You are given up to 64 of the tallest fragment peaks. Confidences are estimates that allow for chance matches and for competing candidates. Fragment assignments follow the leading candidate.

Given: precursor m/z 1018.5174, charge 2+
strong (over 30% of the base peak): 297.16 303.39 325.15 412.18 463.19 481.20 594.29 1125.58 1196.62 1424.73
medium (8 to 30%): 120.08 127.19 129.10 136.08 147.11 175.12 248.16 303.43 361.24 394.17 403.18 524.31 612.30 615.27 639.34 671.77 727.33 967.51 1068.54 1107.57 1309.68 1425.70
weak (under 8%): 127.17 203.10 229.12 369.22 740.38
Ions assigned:
1125.58 y10
325.15 b3
1196.62 y11
412.18 b4
594.29 b6-H2O
1424.73 y13
481.20 b5-H2O
297.16 a3
727.33 b7
403.18 internal SSLD
248.16 y2
136.08 immonium Y
1107.57 y10-H2O
129.10 y1-H2O
1309.68 y12
394.17 b4-H2O
147.11 y1
361.24 y3
1068.54 y9
524.31 y4
612.30 b6
967.51 y8
639.34 y5
740.38 y6
229.12 internal LD
Interpretation: [-17.0265]-QNVSSLDLAGTNLTDYLTK
Est. probability: 99%
Modified residues: cyclisation to pyroglutamate on the N-terminus; Calculated monoisotopic mass: 2035.0110 Da; Backbone bonds with an ion: 14 of 18; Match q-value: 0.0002

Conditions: Cleavage enzyme: trypsin. The data were collected using HCD fragmentation.